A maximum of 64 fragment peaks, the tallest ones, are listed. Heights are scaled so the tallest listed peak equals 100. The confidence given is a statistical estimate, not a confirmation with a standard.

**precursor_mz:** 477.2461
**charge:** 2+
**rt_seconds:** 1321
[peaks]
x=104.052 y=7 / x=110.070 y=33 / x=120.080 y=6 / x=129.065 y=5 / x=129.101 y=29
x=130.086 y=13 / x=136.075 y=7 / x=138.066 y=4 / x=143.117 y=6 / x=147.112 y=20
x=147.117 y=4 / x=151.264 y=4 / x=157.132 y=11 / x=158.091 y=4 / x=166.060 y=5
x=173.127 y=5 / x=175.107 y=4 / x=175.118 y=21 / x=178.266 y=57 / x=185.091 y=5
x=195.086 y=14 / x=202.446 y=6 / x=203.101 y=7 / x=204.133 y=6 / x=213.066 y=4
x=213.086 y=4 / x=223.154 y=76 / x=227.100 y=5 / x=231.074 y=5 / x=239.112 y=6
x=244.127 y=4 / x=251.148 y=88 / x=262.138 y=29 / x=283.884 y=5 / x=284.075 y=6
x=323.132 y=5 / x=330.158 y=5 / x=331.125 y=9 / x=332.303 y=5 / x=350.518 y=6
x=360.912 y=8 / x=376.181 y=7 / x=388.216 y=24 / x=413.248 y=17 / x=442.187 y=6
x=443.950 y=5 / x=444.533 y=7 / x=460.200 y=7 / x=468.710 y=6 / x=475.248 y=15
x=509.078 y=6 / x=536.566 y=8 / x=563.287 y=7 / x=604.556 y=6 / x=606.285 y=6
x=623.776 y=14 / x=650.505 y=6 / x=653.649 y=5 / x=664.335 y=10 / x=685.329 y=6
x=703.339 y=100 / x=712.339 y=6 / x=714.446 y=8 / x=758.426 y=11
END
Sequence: HLPMSPSGK
Posterior probability: 99%
Elemental formula: C41H68N12O12S; Share of listed intensity explained: 51%; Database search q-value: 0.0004; Source protein: Ankyrin 2 (ANK2, A0A2I3MZ30); Measured neutral mass: 952.478 Da
Assignments:
104.052	M immonium
110.070	H immonium
129.101	y1-18
130.086	y1-17
147.112	y1
185.091	int(SP)
204.133	y2
223.154	a2
251.148	b2
388.216	y4
475.248	y5
606.285	y6
685.329	y7-18
703.339	y7

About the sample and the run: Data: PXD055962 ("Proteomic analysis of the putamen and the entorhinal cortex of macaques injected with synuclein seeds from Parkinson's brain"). Sample details: organism: Papio (baboon). Digest: trypsin. The peptide ions were fragmented by HCD; the mass spectrometer was Orbitrap Fusion Lumos.